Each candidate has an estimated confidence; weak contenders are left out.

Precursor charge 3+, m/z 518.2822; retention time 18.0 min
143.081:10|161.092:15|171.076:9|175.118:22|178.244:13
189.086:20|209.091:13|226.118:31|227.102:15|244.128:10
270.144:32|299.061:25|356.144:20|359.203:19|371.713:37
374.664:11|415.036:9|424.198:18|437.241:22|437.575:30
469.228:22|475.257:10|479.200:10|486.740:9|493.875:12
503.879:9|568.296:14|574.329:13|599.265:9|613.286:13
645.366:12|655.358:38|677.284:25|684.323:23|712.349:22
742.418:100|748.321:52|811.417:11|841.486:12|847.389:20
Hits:
#1 DKPEEIVPASKPSR	near certain, 99%
Molecular formula: C67H113N19O23 | Calculated monoisotopic mass: 1551.8257 Da | Precursor mass error: -0.6 ppm | Bonds covered: 8 of 13 | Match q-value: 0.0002 | Organism: Homo sapiens | Precursor neutral mass: 1551.825 Da
Peak identities: 175.118: y(1), 359.203: y(3), 574.329: y(5), 645.366: y(6), 742.418: y(7), 371.713: y(7)++, 841.486: y(8), 655.358: y(12)++, 437.241: y(12)+++, 244.128: b(2), 599.265: b(5), 712.349: b(6), 811.417: b(7), 226.118: b(2)-H2O, 227.102: b(2)-NH3, 356.144: PEE internal, 469.228: PEEI internal, 568.296: PEEIV internal, 437.575: y(12)+++ M+1

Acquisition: The sample under study is from Homo sapiens. Experimental condition: material: post mortem brain cortex. The protein sample was treated with trypsin for digestion. MS2 spectra: HCD, acquired on Orbitrap Fusion Lumos.